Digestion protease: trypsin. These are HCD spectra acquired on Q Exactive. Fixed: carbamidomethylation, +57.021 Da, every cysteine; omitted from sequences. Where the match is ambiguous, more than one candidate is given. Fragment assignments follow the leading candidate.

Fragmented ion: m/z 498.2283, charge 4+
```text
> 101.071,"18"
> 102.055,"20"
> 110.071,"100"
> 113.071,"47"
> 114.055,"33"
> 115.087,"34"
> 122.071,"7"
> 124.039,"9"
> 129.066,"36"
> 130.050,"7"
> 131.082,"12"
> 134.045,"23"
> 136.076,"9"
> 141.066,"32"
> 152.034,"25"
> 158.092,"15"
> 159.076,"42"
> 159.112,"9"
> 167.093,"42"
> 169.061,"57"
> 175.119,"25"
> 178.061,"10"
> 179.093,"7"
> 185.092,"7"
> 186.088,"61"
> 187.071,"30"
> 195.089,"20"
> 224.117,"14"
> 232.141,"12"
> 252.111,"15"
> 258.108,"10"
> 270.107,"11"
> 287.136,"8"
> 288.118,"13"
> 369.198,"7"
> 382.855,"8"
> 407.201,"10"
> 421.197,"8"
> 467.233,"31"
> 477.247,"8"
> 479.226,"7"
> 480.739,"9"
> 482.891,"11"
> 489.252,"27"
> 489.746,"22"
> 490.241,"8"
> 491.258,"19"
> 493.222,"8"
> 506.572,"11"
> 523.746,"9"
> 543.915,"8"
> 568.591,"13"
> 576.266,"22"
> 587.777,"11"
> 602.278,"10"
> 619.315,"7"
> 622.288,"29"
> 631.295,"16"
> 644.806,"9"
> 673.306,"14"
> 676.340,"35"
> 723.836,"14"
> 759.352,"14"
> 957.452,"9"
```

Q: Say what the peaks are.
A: [(175.119, "y1+"), (491.258, "y4+"), (619.315, "y5+"), (676.340, "y6+"), (407.201, "y7++"), (957.452, "y9+"), (479.226, "y9++"), (576.266, "y11++"), (644.806, "y12++"), (673.306, "y13++"), (723.836, "y14++"), (482.891, "y14+++"), (759.352, "y15++"), (506.572, "y15+++"), (568.591, "y17+++"), (602.278, "y18+++"), (186.088, "b2+"), (287.136, "b3+"), (169.061, "b2-NH3+"), (270.107, "b3-NH3+"), (158.092, "a2+"), (252.111, "int(GHG)"), (258.108, "int(GEA)"), (288.118, "int(TGE)"), (101.071, "Q immonium"), (102.055, "E immonium"), (110.071, "H immonium")]

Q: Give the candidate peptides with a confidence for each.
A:
1) GQTGEATGHGHSGHGQSTQR, probability 99%